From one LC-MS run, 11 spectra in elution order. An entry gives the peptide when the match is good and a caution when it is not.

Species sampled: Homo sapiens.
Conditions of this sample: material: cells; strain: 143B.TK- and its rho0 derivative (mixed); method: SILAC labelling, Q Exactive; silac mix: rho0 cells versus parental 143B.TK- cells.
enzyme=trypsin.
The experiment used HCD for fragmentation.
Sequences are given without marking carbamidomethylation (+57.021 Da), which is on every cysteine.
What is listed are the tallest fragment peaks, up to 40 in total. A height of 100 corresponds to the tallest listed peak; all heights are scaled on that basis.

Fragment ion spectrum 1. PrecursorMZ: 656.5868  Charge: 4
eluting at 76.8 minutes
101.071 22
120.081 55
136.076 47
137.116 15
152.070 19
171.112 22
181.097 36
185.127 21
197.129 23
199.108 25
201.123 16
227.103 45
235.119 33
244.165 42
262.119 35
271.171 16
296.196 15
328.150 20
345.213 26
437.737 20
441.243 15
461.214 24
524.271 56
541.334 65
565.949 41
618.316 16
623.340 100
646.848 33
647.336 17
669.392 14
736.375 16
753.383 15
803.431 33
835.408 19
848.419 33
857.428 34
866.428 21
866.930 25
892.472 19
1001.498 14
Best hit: TPEPVVPTAPEPHPTTSTDQPVTPK
Certainty: very likely
Bond coverage: 10 of 24
Source protein: Mediator of DNA damage checkpoint protein 1 (MDC1, Q14676)
Order not fixed by the main ion series: T1-P2, P4-V5, P7-A9, P10-E11, P12-D19, P21-V22, P24-K25
Assigned peaks: 623.34 [b6], 541.33 [y5], 524.27 [b5], 227.10 [int(PE)], 244.17 [y2], 181.10 [b2-H2O], 857.43 [y16-H2O(2+)], 235.12 [int(PH)], 803.43 [b8-H2O], 345.21 [y3], 199.11 [b2], 866.93 [y16(2+) M+1], 461.21 [int(PEPH)], 197.13 [int(PV)], 101.07 [imm(Q)], 171.11 [a2], 866.43 [y16(2+)], 328.15 [b3], 892.47 [b9], 271.17 [y5(2+)], 201.12 [int(VT)], 296.20 [int(PVV)], 753.38 [y14(2+)], 669.39 [y6]

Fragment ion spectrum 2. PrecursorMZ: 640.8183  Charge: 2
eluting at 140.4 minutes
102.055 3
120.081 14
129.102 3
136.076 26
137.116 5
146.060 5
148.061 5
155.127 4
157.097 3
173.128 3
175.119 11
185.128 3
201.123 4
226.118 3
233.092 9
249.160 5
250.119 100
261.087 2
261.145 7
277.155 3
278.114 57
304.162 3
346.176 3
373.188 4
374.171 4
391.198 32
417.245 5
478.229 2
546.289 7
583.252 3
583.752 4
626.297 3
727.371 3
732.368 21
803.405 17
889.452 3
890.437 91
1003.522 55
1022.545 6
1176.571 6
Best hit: NYISAWELQ(deam)R
Certainty: near certain
Bond coverage: 8 of 9
Source protein: WD repeat-containing protein 18 (WDR18, Q9BV38)
Order not fixed by the main ion series: N1-Y2
Assigned peaks: 250.12 [a2], 890.44 [y7], 278.11 [b2], 1003.52 [y8], 391.20 [b3], 136.08 [imm(Y)], 732.37 [y5], 803.41 [y6], 175.12 [y1], 546.29 [y4], 417.25 [y3], 249.16 [int(YI-CO)], 201.12 [int(IS)], 373.19 [b3-H2O], 374.17 [b3-NH3], 173.13 [int(IS-CO)], 102.06 [imm(E)], 277.16 [int(YI)], 304.16 [y2], 478.23 [b4], 261.09 [b2-NH3]

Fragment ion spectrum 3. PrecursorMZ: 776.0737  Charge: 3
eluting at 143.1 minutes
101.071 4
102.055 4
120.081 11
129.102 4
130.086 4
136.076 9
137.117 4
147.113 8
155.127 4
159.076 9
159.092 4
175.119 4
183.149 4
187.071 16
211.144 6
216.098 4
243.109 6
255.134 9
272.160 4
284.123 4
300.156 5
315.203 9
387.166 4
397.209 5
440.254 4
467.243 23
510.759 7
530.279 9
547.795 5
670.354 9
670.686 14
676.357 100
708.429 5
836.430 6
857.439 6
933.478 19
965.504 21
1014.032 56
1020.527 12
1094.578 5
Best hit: N(deam)ALPPVLTTVNGQSPPEHSAPAK
Certainty: very likely
Bond coverage: 8 of 22
Source protein: La-related protein 1 (LARP1, Q6PKG0)
Order not fixed by the main ion series: N1-A2, P5-Q13, P16-A20, P21-A22
Assigned peaks: 676.36 [y20(3+)], 1014.03 [y20(2+)], 467.24 [y9(2+)], 965.50 [y19(2+)], 933.48 [y9], 187.07 [b2], 315.20 [y3], 159.08 [a2], 147.11 [y1], 510.76 [y10(2+)], 211.14 [int(LP)], 836.43 [y8], 300.16 [b3], 397.21 [b4], 101.07 [imm(Q)], 129.10 [y1-H2O], 272.16 [a3], 387.17 [int(NGQS)], 216.10 [int(QS)], 130.09 [y1-NH3], 183.15 [int(LP-CO)], 102.06 [imm(E)]

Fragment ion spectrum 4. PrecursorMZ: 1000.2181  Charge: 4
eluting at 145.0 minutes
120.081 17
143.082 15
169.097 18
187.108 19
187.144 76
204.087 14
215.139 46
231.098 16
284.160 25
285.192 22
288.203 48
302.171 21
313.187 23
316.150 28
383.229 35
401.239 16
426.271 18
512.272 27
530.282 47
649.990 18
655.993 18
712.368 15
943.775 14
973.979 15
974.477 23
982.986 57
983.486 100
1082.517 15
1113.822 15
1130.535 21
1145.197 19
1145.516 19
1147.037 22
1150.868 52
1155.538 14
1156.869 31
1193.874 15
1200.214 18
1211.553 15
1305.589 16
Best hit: TLSVEPSQQLDTASTEETDPETSQPEPN(deam)RPSELDLR
Certainty: long shot
Runners-up: TLSVEPSQQ(deam)LDTASTEETDPETSQPEPNRPSELDLR, long shot; TLSVEPSQ(deam)QLDTASTEETDPETSQPEPNRPSELDLR, long shot; TLSVEPSQQLDTASTEETDPETSQPEPNRPSELDLR with an M+1 precursor, long shot
Assigned peaks (first sequence): 983.49 [y17(2+)], 187.14 [a2], 288.20 [y2], 530.28 [b5], 215.14 [b2], 383.23 [b4-H2O], 1156.87 [y31(3+)], 316.15 [int(SVE)], 512.27 [b5-H2O], 284.16 [b3-H2O], 974.48 [y17-H2O(2+)], 1147.04 [y20-H2O(2+)], 302.17 [b3], 187.11 [int(SV)], 169.10 [int(SV-H2O)], 655.99 [y17(3+)], 401.24 [b4], 231.10 [int(TE)], 1305.59 [y23-H2O(2+)], 1211.55 [y21-H2O(2+)], 1082.52 [y19-H2O(2+)], 712.37 [y12(2+)]

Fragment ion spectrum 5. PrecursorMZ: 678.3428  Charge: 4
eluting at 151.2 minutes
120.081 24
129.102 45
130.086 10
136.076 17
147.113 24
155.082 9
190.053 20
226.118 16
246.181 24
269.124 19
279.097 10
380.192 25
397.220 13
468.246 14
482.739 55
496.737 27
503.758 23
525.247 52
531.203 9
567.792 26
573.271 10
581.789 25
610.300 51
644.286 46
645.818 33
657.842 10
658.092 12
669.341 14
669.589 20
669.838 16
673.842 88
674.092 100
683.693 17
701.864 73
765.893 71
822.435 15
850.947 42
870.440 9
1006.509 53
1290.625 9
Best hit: (ac)-M(ox)FHGIPATPGIGAPGNKPELYEEVK
Certainty: very likely
Bond coverage: 10 of 24
Source protein: Vacuolar protein sorting-associated protein 28 homolog (VPS28, Q9UK41)
Order not fixed by the main ion series: F2-G4, P6-P9, G12-A13, P14-K17, P18-E23
Assigned peaks: 674.09 [precursor-NH3(4+)], 673.84 [precursor-H2O(4+)], 701.86 [y12(2+)], 765.89 [y14(2+)], 1006.51 [y8], 525.25 [b10-H2O(2+)], 610.30 [b12-H2O(2+)], 644.29 [b5], 129.10 [y1-H2O], 850.95 [y16(2+)], 645.82 [b13-H2O(2+)], 496.74 [b9-H2O(2+)], 581.79 [b11-H2O(2+)], 246.18 [y2], 147.11 [y1], 120.08 [imm(F)], 503.76 [y8(2+)], 190.05 [b1], 269.12 [int(PGN)], 136.08 [imm(Y)], 226.12 [int(GAP)], 822.44 [y15(2+)], 468.25 [y12(3+)], 397.22 [int(PGNK)], 130.09 [y1-NH3], 531.20 [b4], 1290.63 [b13-H2O], 155.08 [int(PG)]

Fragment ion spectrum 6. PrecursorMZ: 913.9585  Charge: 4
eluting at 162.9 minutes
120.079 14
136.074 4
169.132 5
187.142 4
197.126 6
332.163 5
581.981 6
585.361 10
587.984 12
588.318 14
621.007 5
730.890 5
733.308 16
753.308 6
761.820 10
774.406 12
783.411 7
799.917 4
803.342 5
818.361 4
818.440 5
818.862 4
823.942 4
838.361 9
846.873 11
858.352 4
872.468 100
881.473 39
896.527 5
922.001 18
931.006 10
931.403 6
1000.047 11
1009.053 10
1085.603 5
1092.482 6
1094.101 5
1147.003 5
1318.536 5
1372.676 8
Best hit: GAGFNQNNGAGSENFGLGVVPVSASPSSVEVHPVLEK with an M+1 precursor
Certainty: very likely
Bond coverage: 9 of 36
Source protein: YTH domain-containing family protein 3 (YTHDF3, Q7Z739)
Order not fixed by the main ion series: G1-N8, G9-A10, G11-N14, G16-L17, G18-V19, P21-V22, S23-H32, P33-K37
Assigned peaks: 872.47 [y17-H2O(2+)], 881.47 [y17(2+)], 922.00 [y18-H2O(2+)], 588.32 [y17(3+) M+1], 120.08 [imm(F)], 587.98 [y17(3+)], 774.41 [y15-H2O(2+)], 1000.05 [y20-H2O(2+)], 585.36 [y5], 1009.05 [y20(2+)], 931.01 [y18(2+)], 783.41 [y15(2+)], 197.13 [int(VP)], 931.40 [b10], 169.13 [int(VP-CO)], 730.89 [y14-H2O(2+)], 1094.10 [y22(2+)], 1318.54 [b14], 803.34 [b8], 621.01 [y18(3+)], 823.94 [y16-H2O(2+)]

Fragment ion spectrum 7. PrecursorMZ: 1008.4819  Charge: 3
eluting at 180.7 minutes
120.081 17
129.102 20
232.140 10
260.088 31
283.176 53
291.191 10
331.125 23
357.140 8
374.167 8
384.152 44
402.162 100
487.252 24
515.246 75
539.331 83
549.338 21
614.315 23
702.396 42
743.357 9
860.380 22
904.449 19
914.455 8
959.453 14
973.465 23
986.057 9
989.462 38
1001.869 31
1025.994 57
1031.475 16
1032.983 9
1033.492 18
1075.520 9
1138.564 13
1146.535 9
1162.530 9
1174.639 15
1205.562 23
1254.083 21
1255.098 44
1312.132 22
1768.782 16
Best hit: SGDAAIVEMVPGKPMCVESFSQ(deam)YPPLGR
Certainty: very likely
Bond coverage: 11 of 27
Source protein: Elongation factor 1-alpha 2 (EEF1A2, Q05639)
Order not fixed by the main ion series: S1-D3, P11-Q22, P24-L26, G27-R28
Assigned peaks: 402.16 [b5], 539.33 [y5], 515.25 [b6], 1025.99 [y18(2+)], 283.18 [int(PGK)], 384.15 [b5-H2O], 1255.10 [y22(2+)], 702.40 [y6], 260.09 [b3], 487.25 [a6], 1205.56 [y21(2+)], 973.47 [b10], 614.32 [b7], 331.13 [b4], 120.08 [imm(F)], 232.14 [y2], 1075.52 [y19(2+)], 743.36 [b8], 374.17 [a5]

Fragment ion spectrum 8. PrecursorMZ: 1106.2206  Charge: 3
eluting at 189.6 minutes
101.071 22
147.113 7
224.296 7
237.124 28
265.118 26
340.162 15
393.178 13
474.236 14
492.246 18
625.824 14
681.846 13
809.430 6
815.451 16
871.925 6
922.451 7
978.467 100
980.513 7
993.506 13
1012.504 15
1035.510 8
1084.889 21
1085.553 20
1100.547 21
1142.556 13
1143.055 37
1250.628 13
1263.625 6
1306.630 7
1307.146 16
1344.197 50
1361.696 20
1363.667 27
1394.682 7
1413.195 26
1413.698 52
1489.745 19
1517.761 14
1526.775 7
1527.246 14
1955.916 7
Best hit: TYAGVVNSQLSQLPPHSIDQGAEDVVMAFSR
Certainty: very likely
Bond coverage: 8 of 30
Source protein: Beta-catenin-interacting protein 1 (CTNNBIP1, Q9NSA3)
Order not fixed by the main ion series: T1-Y2, A3-G4, S8-L10, S11-L13, P14-D24, V25-R31
Assigned peaks: 978.47 [y18(2+)], 1413.70 [y26(2+) M+1], 237.12 [a2], 1363.67 [y25(2+)], 265.12 [b2], 1413.20 [y26(2+)], 101.07 [imm(Q)], 1100.55 [precursor-NH3(3+)], 1361.70 [b13], 492.25 [b5], 474.24 [b5-H2O], 1517.76 [y29-H2O(2+)], 1142.56 [y21(2+)], 393.18 [b4], 1306.63 [y24(2+)], 1526.78 [y29(2+)], 1955.92 [y18], 809.43 [y7]

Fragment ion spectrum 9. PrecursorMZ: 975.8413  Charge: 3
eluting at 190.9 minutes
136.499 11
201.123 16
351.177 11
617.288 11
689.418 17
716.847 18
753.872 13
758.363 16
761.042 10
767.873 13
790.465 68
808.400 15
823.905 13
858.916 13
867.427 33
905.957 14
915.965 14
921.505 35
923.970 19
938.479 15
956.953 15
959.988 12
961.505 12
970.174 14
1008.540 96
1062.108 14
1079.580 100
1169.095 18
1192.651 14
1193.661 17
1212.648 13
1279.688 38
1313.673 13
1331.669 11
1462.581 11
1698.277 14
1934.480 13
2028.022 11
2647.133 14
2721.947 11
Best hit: SLTPGQEHPPPASSFLSLASMTSSAALLK
Certainty: very likely
Bond coverage: 8 of 28
Source protein: Zinc finger protein 827 (ZNF827, Q17R98)
Order not fixed by the main ion series: S1-L2, T3-L16, S23-K29
Assigned peaks: 1079.58 [y11], 1008.54 [y10], 790.47 [y8], 1279.69 [y13], 921.51 [y9], 867.43 [b17(2+)], 923.97 [b18(2+)], 689.42 [y7], 1193.66 [y12 M+1], 201.12 [b2], 758.36 [b15-H2O(2+)], 1192.65 [y12], 858.92 [b17-NH3(2+)], 823.91 [b16(2+)]

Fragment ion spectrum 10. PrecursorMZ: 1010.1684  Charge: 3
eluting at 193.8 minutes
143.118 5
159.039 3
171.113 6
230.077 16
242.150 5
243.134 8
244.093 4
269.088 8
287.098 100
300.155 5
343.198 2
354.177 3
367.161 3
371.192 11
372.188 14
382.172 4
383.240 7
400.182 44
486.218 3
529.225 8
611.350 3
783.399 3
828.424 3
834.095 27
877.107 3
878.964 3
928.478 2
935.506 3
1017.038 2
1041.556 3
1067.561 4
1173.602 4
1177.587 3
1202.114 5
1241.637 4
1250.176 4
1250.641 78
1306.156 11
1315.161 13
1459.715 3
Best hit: (carb)-DAGIEPGPDTYLALLNAYAEKGDIDHVK
Certainty: near certain
Bond coverage: 15 of 27
Source protein: Leucine-rich PPR motif-containing protein, mitochondrial (LRPPRC, P42704)
Order not fixed by the main ion series: P8-D9, A13-L15, N16-K21, G22-D23, I24-D25, H26-K28
Assigned peaks: 287.10 [b3], 1250.64 [y23(2+)], 400.18 [b4], 230.08 [b2], 372.19 [a4], 1315.16 [y24(2+)], 371.19 [int(AGIE)], 1306.16 [y24-H2O(2+)], 269.09 [b3-H2O], 529.23 [b5], 243.13 [int(IE)], 383.24 [y3], 171.11 [int(GI)], 1202.11 [y22(2+)], 300.16 [int(GIE)], 242.15 [int(AGI)], 143.12 [int(GI-CO)], 1241.64 [y23-H2O(2+)], 1173.60 [y21(2+)], 382.17 [b4-H2O], 1067.56 [y19(2+)], 935.51 [y17(2+)], 783.40 [y7], 878.96 [y16(2+)], 611.35 [y5], 367.16 [int(PGPD)], 1459.72 [y13], 159.04 [b1], 1017.04 [y18(2+)]

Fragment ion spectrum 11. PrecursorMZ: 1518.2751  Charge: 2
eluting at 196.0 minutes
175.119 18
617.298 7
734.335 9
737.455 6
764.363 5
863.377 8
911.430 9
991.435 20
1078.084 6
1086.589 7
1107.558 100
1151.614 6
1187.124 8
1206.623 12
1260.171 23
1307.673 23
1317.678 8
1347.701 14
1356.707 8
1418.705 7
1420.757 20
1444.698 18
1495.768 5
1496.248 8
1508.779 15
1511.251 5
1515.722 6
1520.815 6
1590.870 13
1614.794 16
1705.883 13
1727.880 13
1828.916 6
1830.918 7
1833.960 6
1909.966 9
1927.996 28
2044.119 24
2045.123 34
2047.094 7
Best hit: SLAEDFAEQPIKDAVITVPVFFNQAER with an M+1 precursor
Certainty: very likely
Bond coverage: 17 of 26
Source protein: Hypoxia up-regulated protein 1 (HYOU1, Q9Y4L1)
Order not fixed by the main ion series: S1-E4, F6-A7, P10-I11, P19-V20, N23-E26
Assigned peaks: 1107.56 [y9], 2045.12 [y18 M+1], 1928.00 [b18], 2044.12 [y18], 1260.17 [y22(2+)], 1307.67 [y11], 1420.76 [y12], 991.44 [b9], 175.12 [y1], 1444.70 [b13], 1614.79 [b15], 1508.78 [precursor-H2O(2+)], 1590.87 [y14], 1727.88 [b16], 1705.88 [y15], 1206.62 [y10], 734.34 [b7], 911.43 [y7], 1909.97 [b18-H2O], 1317.68 [y23(2+)], 863.38 [b8], 1086.59 [y19(2+)], 617.30 [y5], 1828.92 [b17], 1515.72 [b14], 1833.96 [y16], 1078.08 [y19-NH3(2+)], 764.36 [y6]